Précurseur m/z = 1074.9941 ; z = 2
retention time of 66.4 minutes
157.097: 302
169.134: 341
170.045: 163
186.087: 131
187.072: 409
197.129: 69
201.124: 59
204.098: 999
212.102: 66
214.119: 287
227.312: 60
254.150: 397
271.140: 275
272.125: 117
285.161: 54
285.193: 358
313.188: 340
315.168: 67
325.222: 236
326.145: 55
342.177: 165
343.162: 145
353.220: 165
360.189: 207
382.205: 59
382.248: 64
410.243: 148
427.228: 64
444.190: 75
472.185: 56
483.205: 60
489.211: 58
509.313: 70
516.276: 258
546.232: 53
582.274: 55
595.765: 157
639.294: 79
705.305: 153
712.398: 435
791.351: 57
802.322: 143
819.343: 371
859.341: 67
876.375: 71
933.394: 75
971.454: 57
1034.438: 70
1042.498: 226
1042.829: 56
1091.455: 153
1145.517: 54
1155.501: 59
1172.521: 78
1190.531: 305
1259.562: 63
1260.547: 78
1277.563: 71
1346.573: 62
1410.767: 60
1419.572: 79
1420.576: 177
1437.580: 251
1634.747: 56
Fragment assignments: 204.098 [y2 +NA]; 360.189 [y4 +GV]; 516.276 [y6 +GV]; 712.398 [y8 +PV]; 212.102 [b2 +NP]; 326.145 [b4 +GG]; 489.211 [b5 +Y]; 819.343 [b8 +C(+57.02)GL]; 876.375 [b9 +G]; 933.394 [b10 +G]; 1034.438 [b11 +T]; 1091.455 [b12 +G]; 1190.531 [b13 +V]; 1277.563 [b14 +S]; 1437.580 [b15 +C(+57.02)]; 186.087 [y2-H2O]; 187.072 [y2-NH3]; 342.177 [y4-H2O]; 343.162 [y4-NH3]; 472.185 [b5-NH3]; 802.322 [b8-NH3]; 859.341 [b9-NH3]; 1172.521 [b13-H2O]; 1259.562 [b14-H2O]; 1260.547 [b14-NH3]; 1419.572 [b15-H2O]; 1420.576 [b15-NH3]; 791.351 [a8]; 157.097 [internal-GV]; 169.134 [internal-PV-CO]; 197.129 [internal-PV]; 214.119 [internal-VN]; 254.150 [internal-PVG]; 271.140 [internal-GVN]; 313.188 [internal-VGVG]; 315.168 [internal-GTGV]; 353.220 [internal-PVGV]; 410.243 [internal-PVGVG]; 444.190 [internal-VSC(+57.02)P]
Matches: {"NPGGYC(+57.02)GLGGTGVSC(+57.02)PVGVGVNA": 0.99}
Molecular formula: C89H141N27O31S2
Precursor mass error: +0.4 ppm
Explained intensity: 75%
Bonds covered: 14 of 22
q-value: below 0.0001
Protein's organism: Myxococcus xanthus
Precursor neutral mass: 2147.974 Da
Residues whose order the peaks leave open: N1-P2, C6-L8, P16-V17, G18-V19, G20-V21, N22-A23

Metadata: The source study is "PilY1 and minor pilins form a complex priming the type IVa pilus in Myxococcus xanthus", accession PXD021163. The sample was obtained from Myxococcus xanthus DK 1622. Proteins were subjected to digestion with trypsin. Instrument | Q Exactive.